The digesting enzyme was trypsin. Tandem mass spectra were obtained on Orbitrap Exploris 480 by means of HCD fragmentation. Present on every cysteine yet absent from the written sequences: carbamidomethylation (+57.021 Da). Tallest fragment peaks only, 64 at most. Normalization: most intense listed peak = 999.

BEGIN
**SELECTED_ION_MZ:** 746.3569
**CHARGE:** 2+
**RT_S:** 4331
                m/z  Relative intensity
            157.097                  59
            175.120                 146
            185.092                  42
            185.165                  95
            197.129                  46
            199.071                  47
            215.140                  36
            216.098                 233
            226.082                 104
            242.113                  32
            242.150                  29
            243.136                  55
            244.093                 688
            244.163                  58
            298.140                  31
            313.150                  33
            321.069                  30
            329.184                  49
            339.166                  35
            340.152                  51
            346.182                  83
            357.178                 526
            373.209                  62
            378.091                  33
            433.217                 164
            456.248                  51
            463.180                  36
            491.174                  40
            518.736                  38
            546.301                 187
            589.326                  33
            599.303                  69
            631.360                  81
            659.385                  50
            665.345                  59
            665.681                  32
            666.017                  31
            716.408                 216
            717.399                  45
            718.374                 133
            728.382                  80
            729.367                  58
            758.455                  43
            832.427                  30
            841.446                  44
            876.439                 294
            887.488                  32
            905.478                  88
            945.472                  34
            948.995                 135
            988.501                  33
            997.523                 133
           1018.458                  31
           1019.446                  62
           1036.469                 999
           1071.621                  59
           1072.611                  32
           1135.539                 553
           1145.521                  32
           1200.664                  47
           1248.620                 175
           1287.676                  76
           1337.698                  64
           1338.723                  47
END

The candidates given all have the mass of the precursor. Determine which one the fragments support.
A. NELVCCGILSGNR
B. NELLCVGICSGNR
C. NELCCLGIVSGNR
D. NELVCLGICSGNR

A

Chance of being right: 99%
Assignments:
- 175.12: y1
- 215.14: int EL-CO
- 216.10: a2
- 226.08: b2-H2O
- 243.14: int EL
- 244.09: b2
- 321.07: int CC
- 329.18: a3
- 339.17: b3-H2O
- 340.15: b3-NH3
- 346.18: y3
- 357.18: b3
- 378.09: int CCG
- 433.22: y4
- 456.25: b4
- 491.17: int CCGI
- 518.74: y9²⁺
- 546.30: y5
- 659.39: y6
- 716.41: y7
- 876.44: y8
- 1018.46: y9-H2O
- 1019.45: y9-NH3
- 1036.47: y9
- 1135.54: y10
- 1248.62: y11